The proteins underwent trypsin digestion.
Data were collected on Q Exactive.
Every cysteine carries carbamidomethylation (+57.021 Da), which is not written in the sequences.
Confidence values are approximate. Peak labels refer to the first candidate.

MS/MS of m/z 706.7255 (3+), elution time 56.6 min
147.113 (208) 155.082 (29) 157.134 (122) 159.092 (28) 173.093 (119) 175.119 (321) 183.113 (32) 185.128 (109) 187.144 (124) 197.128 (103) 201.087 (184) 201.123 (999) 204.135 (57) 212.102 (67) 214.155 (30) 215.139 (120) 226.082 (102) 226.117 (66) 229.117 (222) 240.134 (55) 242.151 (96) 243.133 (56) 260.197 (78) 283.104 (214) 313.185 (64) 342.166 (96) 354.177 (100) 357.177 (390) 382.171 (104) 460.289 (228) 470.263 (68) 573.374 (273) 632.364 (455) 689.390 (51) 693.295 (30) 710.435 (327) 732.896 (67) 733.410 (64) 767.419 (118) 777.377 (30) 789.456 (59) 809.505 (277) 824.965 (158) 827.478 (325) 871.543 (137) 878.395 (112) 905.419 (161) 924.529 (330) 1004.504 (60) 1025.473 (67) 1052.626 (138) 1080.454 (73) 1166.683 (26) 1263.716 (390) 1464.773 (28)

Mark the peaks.
175.119 y1, 460.289 y4, 573.374 y5, 710.435 y6, 809.505 y7, 924.529 y8, 1052.626 y9, 1166.683 y10, 1263.716 y11, 632.364 y11++, 689.390 y12++, 1464.773 y13, 732.896 y13++, 789.456 y14++, 824.965 y15++, 229.117 b2, 357.177 b3, 470.263 b4, 201.123 a2, 157.134 internal-LA-CO, 185.128 internal-LA, 187.144 internal-LT-CO, 197.128 internal-LT-H2O, 212.102 internal-NP, 214.155 internal-IQ-CO, 215.139 internal-LT, 242.151 internal-IQ

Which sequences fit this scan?
DIQLAISNPNKDVHLTIAR (prob. 0.99)